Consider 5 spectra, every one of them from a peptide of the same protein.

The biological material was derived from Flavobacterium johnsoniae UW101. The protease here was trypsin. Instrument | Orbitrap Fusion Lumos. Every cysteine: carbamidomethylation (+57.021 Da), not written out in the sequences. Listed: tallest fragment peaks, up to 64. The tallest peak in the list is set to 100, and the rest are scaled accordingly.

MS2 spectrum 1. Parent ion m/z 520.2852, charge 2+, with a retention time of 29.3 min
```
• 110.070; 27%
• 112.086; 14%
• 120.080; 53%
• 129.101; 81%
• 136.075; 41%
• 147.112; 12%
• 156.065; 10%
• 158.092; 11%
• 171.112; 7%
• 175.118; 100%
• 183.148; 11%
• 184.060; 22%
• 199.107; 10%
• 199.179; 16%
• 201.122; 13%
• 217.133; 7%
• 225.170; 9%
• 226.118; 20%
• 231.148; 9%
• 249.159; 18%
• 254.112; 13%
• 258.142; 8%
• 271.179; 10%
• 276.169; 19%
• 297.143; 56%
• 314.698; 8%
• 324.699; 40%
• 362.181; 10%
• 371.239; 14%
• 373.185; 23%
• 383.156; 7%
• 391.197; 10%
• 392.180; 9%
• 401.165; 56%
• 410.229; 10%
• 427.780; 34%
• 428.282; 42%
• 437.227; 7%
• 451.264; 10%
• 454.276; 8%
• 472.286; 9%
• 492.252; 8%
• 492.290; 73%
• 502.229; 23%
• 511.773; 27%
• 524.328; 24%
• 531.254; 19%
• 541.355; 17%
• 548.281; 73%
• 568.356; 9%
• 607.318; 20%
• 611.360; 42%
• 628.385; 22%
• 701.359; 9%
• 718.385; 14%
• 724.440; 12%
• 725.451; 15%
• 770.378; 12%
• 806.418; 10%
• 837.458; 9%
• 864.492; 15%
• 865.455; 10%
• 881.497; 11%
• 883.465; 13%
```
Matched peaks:
immonium R-NH3 112.086
immonium F 120.080
immonium Y 136.075
y1-NH3 158.092
y1 175.118
y3-NH3 362.181
int. LYD 392.180
y4 492.290
p-NH3^2 511.773
b4-NH3 531.254
b4 548.281
y5 607.318
b6-NH3 701.359
b6 718.385
y6 770.378
a7 837.458
b7 865.455
y7 883.465
Suggested sequence: RLYDLGFR
Estimated probability: 0.99

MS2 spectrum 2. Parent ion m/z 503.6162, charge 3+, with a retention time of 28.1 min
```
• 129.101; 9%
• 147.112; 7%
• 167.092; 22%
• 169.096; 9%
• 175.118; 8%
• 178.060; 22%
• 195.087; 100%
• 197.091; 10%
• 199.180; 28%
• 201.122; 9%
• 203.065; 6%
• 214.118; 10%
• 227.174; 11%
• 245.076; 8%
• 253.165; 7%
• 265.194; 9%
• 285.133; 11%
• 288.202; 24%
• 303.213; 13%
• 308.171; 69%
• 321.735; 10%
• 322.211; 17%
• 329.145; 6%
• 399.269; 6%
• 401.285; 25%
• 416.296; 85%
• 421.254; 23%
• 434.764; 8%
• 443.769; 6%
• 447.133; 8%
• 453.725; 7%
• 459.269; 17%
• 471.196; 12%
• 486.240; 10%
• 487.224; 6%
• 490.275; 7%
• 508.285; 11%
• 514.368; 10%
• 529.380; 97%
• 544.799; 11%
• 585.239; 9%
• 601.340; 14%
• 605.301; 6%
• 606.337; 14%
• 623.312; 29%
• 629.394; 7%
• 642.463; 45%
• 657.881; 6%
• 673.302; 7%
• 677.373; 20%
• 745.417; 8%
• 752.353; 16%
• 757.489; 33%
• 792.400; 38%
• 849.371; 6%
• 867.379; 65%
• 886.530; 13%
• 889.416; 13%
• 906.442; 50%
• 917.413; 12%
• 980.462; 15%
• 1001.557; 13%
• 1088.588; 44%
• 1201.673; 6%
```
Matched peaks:
y1-H2O 129.101
y1 147.112
a2 167.092
b2 195.087
int. IL-CO 199.180
int. LS 201.122
int. SD 203.065
int. IL 227.174
int. DE 245.076
y4^2 265.194
y2 303.213
b3 308.171
y5^2 321.735
y3-NH3 399.269
y3 416.296
b4 421.254
y7-H2O^2 434.764
y7^2 443.769
int. SDED 447.133
b5-H2O 490.275
b5 508.285
y4 529.380
y9^2 544.799
y10^2 601.340
b6-H2O 605.301
b6 623.312
y5 642.463
y11^2 657.881
b7 752.353
y6 757.489
b8-H2O 849.371
b8 867.379
y7 886.530
b9 980.462
y8 1001.557
y9 1088.588
y10 1201.673
Suggested sequence: GHILSDEDLIIRK
Estimated probability: 0.99

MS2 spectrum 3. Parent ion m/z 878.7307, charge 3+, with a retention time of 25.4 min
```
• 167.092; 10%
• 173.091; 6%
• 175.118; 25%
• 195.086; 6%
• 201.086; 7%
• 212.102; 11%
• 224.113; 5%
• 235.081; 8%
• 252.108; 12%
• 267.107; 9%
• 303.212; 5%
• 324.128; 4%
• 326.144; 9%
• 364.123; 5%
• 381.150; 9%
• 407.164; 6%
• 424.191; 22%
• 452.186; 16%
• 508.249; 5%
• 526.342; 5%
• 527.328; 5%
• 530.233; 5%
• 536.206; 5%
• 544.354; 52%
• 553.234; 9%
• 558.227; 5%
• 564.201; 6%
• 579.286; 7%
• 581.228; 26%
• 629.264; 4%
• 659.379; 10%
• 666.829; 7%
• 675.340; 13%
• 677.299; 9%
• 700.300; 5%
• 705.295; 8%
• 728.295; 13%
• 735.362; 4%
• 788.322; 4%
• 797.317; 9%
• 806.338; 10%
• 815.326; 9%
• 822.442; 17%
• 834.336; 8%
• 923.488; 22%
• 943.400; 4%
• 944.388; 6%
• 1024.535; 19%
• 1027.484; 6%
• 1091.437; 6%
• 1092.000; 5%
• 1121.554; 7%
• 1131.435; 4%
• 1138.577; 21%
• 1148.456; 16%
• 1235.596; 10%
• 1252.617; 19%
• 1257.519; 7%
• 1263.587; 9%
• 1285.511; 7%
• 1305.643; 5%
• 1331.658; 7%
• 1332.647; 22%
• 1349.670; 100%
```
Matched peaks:
int. GH-CO 167.092
a2 173.091
y1 175.118
int. GH 195.086
b2 201.086
int. PN 212.102
int. NH-CO 224.113
int. NH 252.108
int. HE 267.107
y2 303.212
int. EGH 324.128
int. PNN 326.144
int. ENH 381.150
a4 424.191
b4 452.186
y4-H2O 526.342
y4-NH3 527.328
y4 544.354
a5 553.234
b5-NH3 564.201
b5 581.228
y5 659.379
y11-NH3^2 666.829
y11^2 675.340
a6 700.300
b6 728.295
y12-NH3^2 735.362
b7-H2O 797.317
b7 815.326
y6 822.442
y7 923.488
b8-H2O 944.388
y8 1024.535
y17^2 1027.484
b9 1091.437
y18^2 1092.000
y9-NH3 1121.554
b10-NH3 1131.435
y9 1138.577
b10 1148.456
y10-NH3 1235.596
y10 1252.617
a11 1257.519
b11 1285.511
y11-H2O 1331.658
y11-NH3 1332.647
y11 1349.670
Suggested sequence: AENHEFSFEGHPNNTTYDQLKR
Estimated probability: 0.99

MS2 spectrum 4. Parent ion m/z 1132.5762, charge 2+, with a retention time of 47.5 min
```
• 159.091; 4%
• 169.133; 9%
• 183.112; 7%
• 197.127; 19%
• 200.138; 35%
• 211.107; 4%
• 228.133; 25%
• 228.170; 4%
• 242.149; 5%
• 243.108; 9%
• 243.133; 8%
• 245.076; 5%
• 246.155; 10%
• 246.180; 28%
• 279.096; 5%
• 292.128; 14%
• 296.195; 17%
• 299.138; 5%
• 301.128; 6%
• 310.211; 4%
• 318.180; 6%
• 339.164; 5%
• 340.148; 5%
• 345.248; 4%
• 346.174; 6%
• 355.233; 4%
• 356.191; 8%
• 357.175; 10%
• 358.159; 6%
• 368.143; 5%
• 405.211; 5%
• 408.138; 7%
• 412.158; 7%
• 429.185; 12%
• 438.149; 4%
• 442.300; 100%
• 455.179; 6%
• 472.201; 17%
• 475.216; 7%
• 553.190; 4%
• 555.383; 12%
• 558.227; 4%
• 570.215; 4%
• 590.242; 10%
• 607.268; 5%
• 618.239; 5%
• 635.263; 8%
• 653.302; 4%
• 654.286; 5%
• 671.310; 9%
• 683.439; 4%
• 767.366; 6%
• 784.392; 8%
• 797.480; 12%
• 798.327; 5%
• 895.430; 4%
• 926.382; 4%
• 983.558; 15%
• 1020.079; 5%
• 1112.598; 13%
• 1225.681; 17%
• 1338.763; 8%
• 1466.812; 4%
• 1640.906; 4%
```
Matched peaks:
immonium W 159.091
int. PV-CO 169.133
int. PV 197.127
a2 200.138
b2-NH3 211.107
b2 228.133
y2-H2O 228.170
int. QI 242.149
int. NQ 243.108
int. LE 243.133
int. ED 245.076
y2 246.180
int. DY 279.096
int. YQ 292.128
int. PVV 296.195
int. WN 301.128
int. LPV 310.211
b3-H2O 339.164
b3-NH3 340.148
y3 345.248
int. QIL 355.233
int. NQL 356.191
b3 357.175
int. LED 358.159
int. YQI 405.211
int. EDY 408.138
int. WNQ 429.185
y4 442.300
b4-NH3 455.179
b4 472.201
y5 555.383
int. EWNQ 558.227
int. DYYQ 570.215
a5 607.268
b5-NH3 618.239
b5 635.263
y6 683.439
y7 797.480
b6 798.327
b7 926.382
y8 983.558
y9 1112.598
y10 1225.681
y11 1338.763
y12 1466.812
Suggested sequence: NLEDYYQILEWNQLPVVK
Estimated probability: 0.99

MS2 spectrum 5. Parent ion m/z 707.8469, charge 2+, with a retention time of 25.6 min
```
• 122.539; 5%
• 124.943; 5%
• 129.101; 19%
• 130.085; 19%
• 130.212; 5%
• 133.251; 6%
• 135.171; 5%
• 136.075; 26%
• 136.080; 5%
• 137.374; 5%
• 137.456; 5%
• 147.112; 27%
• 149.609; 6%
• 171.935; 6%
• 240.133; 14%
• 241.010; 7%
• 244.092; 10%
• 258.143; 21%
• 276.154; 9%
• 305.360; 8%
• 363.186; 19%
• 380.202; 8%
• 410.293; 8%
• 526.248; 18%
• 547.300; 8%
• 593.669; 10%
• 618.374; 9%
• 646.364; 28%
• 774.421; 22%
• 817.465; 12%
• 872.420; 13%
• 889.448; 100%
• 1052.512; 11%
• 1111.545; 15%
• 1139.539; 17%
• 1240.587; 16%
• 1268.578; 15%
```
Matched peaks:
y1-H2O 129.101
y1-NH3 130.085
immonium Y 136.075
y1 147.112
int. QD 244.092
y2-H2O 258.143
y2 276.154
y3 363.186
y4 526.248
b5 547.300
b6 646.364
b7 774.421
b8-NH3 872.420
b8 889.448
b9 1052.512
a10 1111.545
b10 1139.539
y11-H2O 1240.587
b11 1268.578
Suggested sequence: RVSFGVQDYSEK
Estimated probability: 0.99

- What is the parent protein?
  Coproporphyrinogen-III oxidase (Fjoh_2542, A5FGU6).

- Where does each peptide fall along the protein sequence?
  AENHEFSFEGHPNNTTYDQLKR (137-158), RLYDLGFR (158-165), RVSFGVQDYSEK (166-177), NLEDYYQILEWNQLPVVK (343-360), GHILSDEDLIIRK (361-373).

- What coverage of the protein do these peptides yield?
  The peptides cover 72 of the 454 residues, i.e. 16%.